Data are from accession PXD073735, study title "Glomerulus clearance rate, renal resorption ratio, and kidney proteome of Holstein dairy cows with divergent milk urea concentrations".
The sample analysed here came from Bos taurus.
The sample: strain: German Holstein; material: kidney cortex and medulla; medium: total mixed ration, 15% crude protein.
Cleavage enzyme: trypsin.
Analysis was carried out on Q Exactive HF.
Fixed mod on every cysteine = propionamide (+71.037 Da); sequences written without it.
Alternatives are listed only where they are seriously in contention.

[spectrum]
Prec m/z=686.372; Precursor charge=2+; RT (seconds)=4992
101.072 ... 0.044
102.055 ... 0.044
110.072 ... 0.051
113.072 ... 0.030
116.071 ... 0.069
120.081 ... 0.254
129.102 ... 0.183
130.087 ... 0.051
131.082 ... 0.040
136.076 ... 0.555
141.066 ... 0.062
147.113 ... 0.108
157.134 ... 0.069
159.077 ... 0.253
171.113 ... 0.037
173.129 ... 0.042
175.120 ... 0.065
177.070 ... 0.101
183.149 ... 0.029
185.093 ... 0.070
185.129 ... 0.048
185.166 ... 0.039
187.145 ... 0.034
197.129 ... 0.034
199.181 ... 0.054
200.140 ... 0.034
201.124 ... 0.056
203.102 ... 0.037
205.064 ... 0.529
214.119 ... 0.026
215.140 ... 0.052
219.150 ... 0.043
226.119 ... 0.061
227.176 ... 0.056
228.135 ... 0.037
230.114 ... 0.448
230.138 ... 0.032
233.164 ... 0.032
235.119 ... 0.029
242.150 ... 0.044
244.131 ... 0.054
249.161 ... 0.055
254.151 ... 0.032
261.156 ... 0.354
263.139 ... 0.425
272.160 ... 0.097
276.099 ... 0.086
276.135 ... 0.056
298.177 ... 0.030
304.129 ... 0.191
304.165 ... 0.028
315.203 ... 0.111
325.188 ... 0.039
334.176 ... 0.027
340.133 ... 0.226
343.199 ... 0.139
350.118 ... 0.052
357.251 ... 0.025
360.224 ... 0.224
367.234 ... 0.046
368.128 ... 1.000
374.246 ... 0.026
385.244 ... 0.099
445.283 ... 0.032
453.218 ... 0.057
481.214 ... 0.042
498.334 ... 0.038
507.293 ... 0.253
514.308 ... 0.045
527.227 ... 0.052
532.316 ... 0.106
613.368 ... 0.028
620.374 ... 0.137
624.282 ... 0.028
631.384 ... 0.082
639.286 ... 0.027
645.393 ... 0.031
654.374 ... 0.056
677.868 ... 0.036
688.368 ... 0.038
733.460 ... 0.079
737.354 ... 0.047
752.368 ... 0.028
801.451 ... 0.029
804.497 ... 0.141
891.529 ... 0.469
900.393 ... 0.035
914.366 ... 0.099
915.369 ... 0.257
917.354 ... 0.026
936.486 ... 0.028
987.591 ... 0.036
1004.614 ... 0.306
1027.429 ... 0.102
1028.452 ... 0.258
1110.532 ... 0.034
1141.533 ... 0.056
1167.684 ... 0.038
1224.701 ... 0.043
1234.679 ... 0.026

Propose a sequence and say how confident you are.
M[+15.9949]GYISALLFVNK
Assignment confidence: 0.99
Runners-up: none in contention

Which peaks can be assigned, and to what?
120.081 = F immonium | 129.102 = y1-H2O | 130.087 = y1-NH3 | 131.082 = int SA-CO | 136.076 = Y immonium | 141.066 = b2-CH4SO | 147.113 = y1 | 157.134 = int AL-CO | 159.077 = int SA | 173.129 = int IS-CO | 177.070 = a2 | 185.129 = int AL | 199.181 = int LL-CO | 201.124 = int IS | 205.064 = b2 | 214.119 = int VN | 227.176 = int LL | 244.131 = y2-NH3 | 254.151 = int ISA-H2O | 261.156 = y2 | 272.160 = int ISA | 304.129 = b3-CH4SO | 334.176 = int GYI | 340.133 = a3 | 343.199 = y3-NH3 | 350.118 = b3-H2O | 360.224 = y3 | 367.234 = y6^2+ | 368.128 = b3 | 374.246 = int LLF | 385.244 = int ISAL | 445.283 = int ALLF | 453.218 = a4 | 481.214 = b4 | 507.293 = y4 | 620.374 = y5 | 639.286 = b6 | 654.374 = p-CH4SO^2+ | 688.368 = b7-CH4SO | 733.460 = y6 | 752.368 = b7 | 801.451 = b8-CH4SO | 804.497 = y7 | 891.529 = y8 | 987.591 = y9-NH3 | 1004.614 = y9 | 1167.684 = y10 | 1224.701 = y11

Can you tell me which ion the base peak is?
m/z 368.128 corresponds to b3, i.e. the first 3 residues (MGY), charge 1+.

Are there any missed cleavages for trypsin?
No.